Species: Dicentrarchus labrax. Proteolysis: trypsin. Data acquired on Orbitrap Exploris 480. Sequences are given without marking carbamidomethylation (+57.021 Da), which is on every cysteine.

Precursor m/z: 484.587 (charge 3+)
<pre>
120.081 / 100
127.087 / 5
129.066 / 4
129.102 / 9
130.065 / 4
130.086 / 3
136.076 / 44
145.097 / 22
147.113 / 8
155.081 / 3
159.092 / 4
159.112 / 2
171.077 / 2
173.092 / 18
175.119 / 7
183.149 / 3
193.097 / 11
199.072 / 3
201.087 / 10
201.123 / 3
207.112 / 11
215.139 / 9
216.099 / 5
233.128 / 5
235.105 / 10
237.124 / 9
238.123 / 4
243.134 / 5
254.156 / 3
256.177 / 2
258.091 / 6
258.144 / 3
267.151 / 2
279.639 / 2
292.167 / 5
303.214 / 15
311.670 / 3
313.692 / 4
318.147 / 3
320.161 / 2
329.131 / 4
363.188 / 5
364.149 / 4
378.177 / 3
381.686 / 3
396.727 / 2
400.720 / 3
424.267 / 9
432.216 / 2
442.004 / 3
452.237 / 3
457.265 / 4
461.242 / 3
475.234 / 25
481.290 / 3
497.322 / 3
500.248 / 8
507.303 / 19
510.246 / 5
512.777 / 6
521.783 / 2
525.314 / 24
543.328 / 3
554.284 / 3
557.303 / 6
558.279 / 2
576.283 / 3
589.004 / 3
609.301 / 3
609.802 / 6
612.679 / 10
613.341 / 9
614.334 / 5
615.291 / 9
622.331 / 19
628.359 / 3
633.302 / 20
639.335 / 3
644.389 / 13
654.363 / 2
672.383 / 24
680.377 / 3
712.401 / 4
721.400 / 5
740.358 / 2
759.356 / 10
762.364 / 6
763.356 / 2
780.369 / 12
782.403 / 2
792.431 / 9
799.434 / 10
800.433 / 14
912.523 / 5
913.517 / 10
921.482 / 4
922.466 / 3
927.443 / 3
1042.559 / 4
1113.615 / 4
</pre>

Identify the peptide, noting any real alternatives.
1) RVPATFFGTPCAK	99%

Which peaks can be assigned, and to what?
120.081 = b2-NH3 2+; 129.102 = y1-H2O; 130.086 = y1-NH3; 147.113 = y1; 201.123 = y2-NH3; 238.123 = y4 2+; 254.156 = b5-H2O 2+; 256.177 = b2; 279.639 = y5-H2O 2+; 320.161 = ATF internal; 329.131 = PCA internal; 378.177 = y3; 381.686 = y7-H2O 2+; 424.267 = b4; 475.234 = y4; 497.322 = a5; 507.303 = b5-H2O; 525.314 = b5; 576.283 = y5; 615.291 = y6-H2O; 633.302 = y6; 644.389 = a6; 672.383 = b6; 762.364 = y7-H2O; 780.369 = y7; 927.443 = y8
Probable second peptide in the scan: ATYAELSVLHSEK, charge 3, m/z 483.25; its peaks: 173.092 = b2; 363.188 = y3; 500.248 = y4; 712.401 = y6; 799.434 = y7